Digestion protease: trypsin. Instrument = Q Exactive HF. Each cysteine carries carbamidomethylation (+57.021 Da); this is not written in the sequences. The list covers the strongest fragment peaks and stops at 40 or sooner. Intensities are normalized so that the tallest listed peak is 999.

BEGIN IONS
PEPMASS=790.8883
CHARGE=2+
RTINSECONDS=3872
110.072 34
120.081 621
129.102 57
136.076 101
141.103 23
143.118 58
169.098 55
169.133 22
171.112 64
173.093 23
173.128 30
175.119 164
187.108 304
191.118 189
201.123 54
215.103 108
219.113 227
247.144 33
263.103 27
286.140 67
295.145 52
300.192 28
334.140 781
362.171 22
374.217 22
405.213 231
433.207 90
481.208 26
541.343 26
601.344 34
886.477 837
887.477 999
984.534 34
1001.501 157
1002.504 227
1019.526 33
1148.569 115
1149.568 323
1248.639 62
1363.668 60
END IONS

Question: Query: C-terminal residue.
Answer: Arginine, written R.

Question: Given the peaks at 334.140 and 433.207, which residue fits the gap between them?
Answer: That is a gap of 99.067, so it matches valine (V) (residue mass 99.068).

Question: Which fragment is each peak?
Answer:
175.119  y1 +R
374.217  y3 +QA
601.344  y6 +GAV
886.477  y9 +PST
1001.501  y10 +D
1148.569  y11 +F
219.113  b2 +FA
334.140  b3 +D
433.207  b4 +V
191.118  a2
405.213  a4
143.118  AV-CO internal
171.112  AV internal
187.108  DV-CO internal
215.103  DV internal
247.144  VF internal
263.103  FD internal
286.140  ADV internal
362.171  DVF internal
120.081  immonium F

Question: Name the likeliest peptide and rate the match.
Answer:
1. FADVFDPSTGAVQAR (prob. 0.99)